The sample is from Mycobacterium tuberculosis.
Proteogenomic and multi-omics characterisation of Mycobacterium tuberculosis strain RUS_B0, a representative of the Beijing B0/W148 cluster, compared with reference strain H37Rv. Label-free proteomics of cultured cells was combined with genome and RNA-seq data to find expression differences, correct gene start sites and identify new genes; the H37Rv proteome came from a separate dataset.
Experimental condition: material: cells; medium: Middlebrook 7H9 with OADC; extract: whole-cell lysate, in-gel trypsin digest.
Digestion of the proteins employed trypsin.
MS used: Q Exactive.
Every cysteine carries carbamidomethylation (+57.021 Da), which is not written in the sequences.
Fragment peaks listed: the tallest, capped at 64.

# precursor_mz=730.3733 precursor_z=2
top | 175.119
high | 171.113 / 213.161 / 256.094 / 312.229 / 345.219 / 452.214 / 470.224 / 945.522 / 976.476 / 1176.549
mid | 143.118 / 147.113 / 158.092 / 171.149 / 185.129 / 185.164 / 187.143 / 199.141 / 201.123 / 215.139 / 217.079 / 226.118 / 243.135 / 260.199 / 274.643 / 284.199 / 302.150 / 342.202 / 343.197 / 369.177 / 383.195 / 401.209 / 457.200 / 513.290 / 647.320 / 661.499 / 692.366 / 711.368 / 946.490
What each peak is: 175.119 y1, 647.320 y6, 976.476 y9, 1176.549 y11, 171.113 b2, 284.199 b3, 158.092 y1-NH3, 143.118 a2
Best candidate: AVLAESELGSEAQR (90%)
Matched intensity: 27%
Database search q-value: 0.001
Protein match: HTH-type transcriptional repressor KstR (kstR, P96856)
Position in protein: 23-36
Observed mass: 1458.732 Da
Order taken from the database: A1-V2, A4-E5, S6-L8, G9-Q13